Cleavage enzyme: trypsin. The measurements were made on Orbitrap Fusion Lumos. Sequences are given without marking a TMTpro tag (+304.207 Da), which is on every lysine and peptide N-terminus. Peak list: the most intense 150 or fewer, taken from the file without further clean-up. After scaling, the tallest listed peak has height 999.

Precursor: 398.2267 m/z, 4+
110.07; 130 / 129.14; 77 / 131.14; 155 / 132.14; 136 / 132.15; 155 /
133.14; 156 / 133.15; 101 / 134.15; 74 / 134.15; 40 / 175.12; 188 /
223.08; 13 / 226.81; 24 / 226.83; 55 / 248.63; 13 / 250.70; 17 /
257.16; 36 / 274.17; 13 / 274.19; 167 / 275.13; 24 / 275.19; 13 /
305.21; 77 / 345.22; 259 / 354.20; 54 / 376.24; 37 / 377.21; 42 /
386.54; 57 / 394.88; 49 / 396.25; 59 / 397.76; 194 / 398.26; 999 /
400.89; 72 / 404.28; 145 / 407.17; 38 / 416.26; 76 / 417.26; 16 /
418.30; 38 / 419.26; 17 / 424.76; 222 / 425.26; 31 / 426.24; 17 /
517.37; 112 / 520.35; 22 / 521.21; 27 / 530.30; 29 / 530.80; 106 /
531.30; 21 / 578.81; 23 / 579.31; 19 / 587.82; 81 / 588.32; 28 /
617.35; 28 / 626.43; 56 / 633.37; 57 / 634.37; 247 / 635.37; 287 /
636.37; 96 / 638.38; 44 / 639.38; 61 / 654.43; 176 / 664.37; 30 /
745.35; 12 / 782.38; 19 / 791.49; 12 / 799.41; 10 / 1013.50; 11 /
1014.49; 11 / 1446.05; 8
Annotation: 175.12 y1 | 274.19 y2 | 345.22 y3 | 416.26 y4 | 530.30 y5 | 799.41 y8 | 404.28 b1 | 517.37 b2 | 654.43 b3 | 791.49 b4 | 396.25 b4²⁺ | 424.76 b5²⁺ | 530.80 b7²⁺ | 354.20 b7³⁺ | 587.82 b8²⁺ | 257.16 y2-NH3 | 782.38 y8-NH3 | 578.81 b8-H2O²⁺ | 579.31 b8-NH3²⁺ | 626.43 a3 | 275.13 int(HH) | 407.17 int(HGPD) | 110.07 Imm-H | 305.21 intact tag | 129.14 reporter ion | 131.14 reporter ion | 132.14 reporter ion | 132.15 reporter ion | 133.14 reporter ion | 133.15 reporter ion | 134.15 reporter ion | 134.15 reporter ion | 275.19 y2 13C | 417.26 y4 13C | 425.26 b5²⁺ 13C | 531.30 b7²⁺ 13C | 588.32 b8²⁺ 13C
Top hit: VLHHGPDNAAVR [99%]
Mods: only the fixed ones | Monoisotopic mass: 1588.8759 Da | Precursor mass error: +1.1 ppm | Share of listed intensity explained: 55% | Backbone bonds with an ion: 10 of 11 | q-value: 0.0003 | Order not shown by the fragments: P6-D7